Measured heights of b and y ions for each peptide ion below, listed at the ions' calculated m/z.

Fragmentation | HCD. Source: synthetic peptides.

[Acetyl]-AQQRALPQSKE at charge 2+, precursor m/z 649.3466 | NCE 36
148.060   3% y1+
242.114   7% b2+
276.155   26% y2+
299.159   5% b5++
355.701   2% b6++
363.187   25% y3+
370.172   2% b3+
491.246   3% y4+
526.273   19% b4+
588.299   30% y5+
592.823   1% y10++
597.310   33% b5+
701.383   1% y6+
710.394   100% b6+
807.447   3% b7+
928.521   2% y8+
935.506   29% b8+
1022.538   15% b9+
1056.580   2% y9+

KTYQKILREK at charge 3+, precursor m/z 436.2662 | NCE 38
147.113   7% y1+
230.150   3% b2+
273.174   2% y4++
276.155   4% y2+
329.716   4% y5++
393.763   4% y6++
432.257   21% y3+
521.272   4% b4+
539.324   6% y8++
545.341   94% y4+
589.848   6% y9++
649.367   3% b5+
658.425   100% y5+
786.520   65% y6+
914.578   33% y7+
1077.641   2% y8+

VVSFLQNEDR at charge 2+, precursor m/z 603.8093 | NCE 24
175.119   3% y1+
199.144   51% b2+
286.176   12% b3+
290.146   4% y2+
387.691   6% y6++
419.188   3% y3+
433.245   4% b4+
461.225   4% y7++
504.741   21% y8++
533.231   15% y4+
546.329   5% b5+
554.275   8% y9++
661.290   31% y5+
674.387   2% b6+
774.374   28% y6+
921.442   17% y7+
1008.474   100% y8+
1107.543   4% y9+

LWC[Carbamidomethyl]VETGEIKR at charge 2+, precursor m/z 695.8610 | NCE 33
175.119   26% y1+
300.171   49% b2+
303.214   4% y2+
416.298   6% y3+
460.201   22% b3+
545.341   2% y4+
546.279   20% y9++
559.270   2% b4+
602.362   19% y5+
639.319   11% y10++
703.410   35% y6+
832.452   56% y7+
931.521   53% y8+
1091.551   100% y9+
1277.631   4% y10+

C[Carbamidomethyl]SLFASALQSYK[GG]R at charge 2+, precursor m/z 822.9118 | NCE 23
175.119   22% y1+
248.070   13% b2+
361.154   38% b3+
417.257   8% y2+
508.222   32% b4+
579.260   24% b5+
580.320   13% y3+
642.838   15% y10++
666.292   11% b6+
667.352   48% y4+
699.380   22% y11++
737.329   12% b7+
795.411   95% y5+
850.413   15% b8+
908.495   60% y6+
978.471   14% b9+
979.532   41% y7+
1066.564   100% y8+
1137.601   86% y9+
1284.670   58% y10+